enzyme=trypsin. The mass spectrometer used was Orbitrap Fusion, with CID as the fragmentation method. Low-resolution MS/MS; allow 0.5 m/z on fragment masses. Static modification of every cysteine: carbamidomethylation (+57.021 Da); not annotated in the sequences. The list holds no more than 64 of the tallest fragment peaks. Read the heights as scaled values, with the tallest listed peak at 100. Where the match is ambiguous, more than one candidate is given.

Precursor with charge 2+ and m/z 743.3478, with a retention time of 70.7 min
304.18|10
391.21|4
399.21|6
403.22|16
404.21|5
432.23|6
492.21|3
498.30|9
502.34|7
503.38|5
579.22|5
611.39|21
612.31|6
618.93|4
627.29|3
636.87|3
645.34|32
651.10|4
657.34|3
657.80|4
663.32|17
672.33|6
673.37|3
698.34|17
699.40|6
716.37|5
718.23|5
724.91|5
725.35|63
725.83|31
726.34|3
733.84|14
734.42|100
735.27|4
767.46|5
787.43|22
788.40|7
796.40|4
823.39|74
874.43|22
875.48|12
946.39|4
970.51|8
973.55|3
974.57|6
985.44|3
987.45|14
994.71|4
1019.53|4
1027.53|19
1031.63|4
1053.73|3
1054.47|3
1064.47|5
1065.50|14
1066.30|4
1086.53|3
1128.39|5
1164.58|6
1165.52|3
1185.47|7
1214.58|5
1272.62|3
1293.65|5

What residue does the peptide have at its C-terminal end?
That is arginine (R).

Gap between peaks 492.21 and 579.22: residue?
The residue matching the gap of 87.01 is serine (S), residue mass 87.03.

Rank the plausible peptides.
AAASGTGFPFSTSER (99%)

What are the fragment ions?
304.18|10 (y2+)
391.21|4 (y3+)
399.21|6 (unassigned)
403.22|16 (y7-H2O++)
404.21|5 (unassigned)
432.23|6 (unassigned)
492.21|3 (y4+)
498.30|9 (b7-H2O+)
502.34|7 (unassigned)
503.38|5 (unassigned)
579.22|5 (y5+)
611.39|21 (unassigned)
612.31|6 (unassigned)
618.93|4 (unassigned)
627.29|3 (unassigned)
636.87|3 (y12++)
645.34|32 (b8-H2O+)
651.10|4 (unassigned)
657.34|3 (unassigned)
657.80|4 (unassigned)
663.32|17 (b8+)
672.33|6 (y13++)
673.37|3 (unassigned)
698.34|17 (unassigned)
699.40|6 (unassigned)
716.37|5 (unassigned)
718.23|5 (unassigned)
724.91|5 (unassigned)
725.35|63 (unassigned)
725.83|31 (unassigned)
726.34|3 (y6+)
733.84|14 (unassigned)
734.42|100 (prec-H2O++)
735.27|4 (unassigned)
767.46|5 (unassigned)
787.43|22 (unassigned)
788.40|7 (unassigned)
796.40|4 (unassigned)
823.39|74 (y7+)
874.43|22 (unassigned)
875.48|12 (unassigned)
946.39|4 (unassigned)
970.51|8 (y8+)
973.55|3 (unassigned)
974.57|6 (unassigned)
985.44|3 (unassigned)
987.45|14 (unassigned)
994.71|4 (unassigned)
1019.53|4 (unassigned)
1027.53|19 (y9+)
1031.63|4 (unassigned)
1053.73|3 (unassigned)
1054.47|3 (unassigned)
1064.47|5 (unassigned)
1065.50|14 (unassigned)
1066.30|4 (unassigned)
1086.53|3 (unassigned)
1128.39|5 (unassigned)
1164.58|6 (b13-H2O+)
1165.52|3 (b13-H2O+ iso1)
1185.47|7 (y11+)
1214.58|5 (unassigned)
1272.62|3 (y12+)
1293.65|5 (b14-H2O+)

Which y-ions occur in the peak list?
y2, y3, y4, y5, y6, y7, y8, y9, y11, y12 and y13.

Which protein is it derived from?
Uncharacterized protein (AB1Y20_006898, A0AB34IZP8), residues 461 to 475.